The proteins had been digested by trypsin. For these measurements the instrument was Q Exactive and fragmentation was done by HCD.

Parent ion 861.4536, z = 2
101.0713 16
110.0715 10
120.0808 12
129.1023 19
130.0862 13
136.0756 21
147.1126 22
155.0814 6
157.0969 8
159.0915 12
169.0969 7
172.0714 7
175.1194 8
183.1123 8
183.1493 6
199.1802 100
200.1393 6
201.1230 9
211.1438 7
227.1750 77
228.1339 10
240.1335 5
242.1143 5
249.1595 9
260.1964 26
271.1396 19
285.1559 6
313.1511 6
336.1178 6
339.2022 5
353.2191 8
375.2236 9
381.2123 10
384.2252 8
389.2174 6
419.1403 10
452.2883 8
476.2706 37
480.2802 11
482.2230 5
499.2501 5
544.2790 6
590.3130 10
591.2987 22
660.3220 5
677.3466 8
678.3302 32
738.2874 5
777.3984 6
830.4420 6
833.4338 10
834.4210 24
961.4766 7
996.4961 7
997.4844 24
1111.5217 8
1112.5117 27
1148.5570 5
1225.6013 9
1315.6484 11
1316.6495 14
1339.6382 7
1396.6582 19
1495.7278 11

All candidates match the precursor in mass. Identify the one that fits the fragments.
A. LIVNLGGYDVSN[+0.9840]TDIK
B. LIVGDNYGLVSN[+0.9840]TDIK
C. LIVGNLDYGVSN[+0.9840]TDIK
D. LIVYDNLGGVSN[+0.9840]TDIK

LIVGNLDYGVSN[+0.9840]TDIK (C). Matches among the b and y ions: 11 for A, 11 for B, 16 for C and 11 for D.

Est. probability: 0.98
Matched peaks: [(147.1126, "y1"), (260.1964, "y2"), (375.2236, "y3"), (476.2706, "y4"), (591.2987, "y5"), (678.3302, "y6"), (777.3984, "y7"), (834.4210, "y8"), (997.4844, "y9"), (499.2501, "y9 2+"), (1112.5117, "y10"), (1225.6013, "y11"), (1339.6382, "y12"), (1396.6582, "y13"), (1495.7278, "y14"), (227.1750, "b2"), (129.1023, "y1-H2O"), (130.0862, "y1-NH3"), (660.3220, "y6-H2O"), (480.2802, "b5-NH3"), (199.1802, "a2"), (157.0969, "internal VG"), (172.0714, "internal GN"), (200.1393, "internal NL-CO"), (228.1339, "internal NL"), (271.1396, "internal VGN"), (285.1559, "internal GNL"), (336.1178, "internal DYG"), (384.2252, "internal IVGN"), (419.1403, "internal SN[+0.9840]TD"), (136.0756, "Imm-Y")]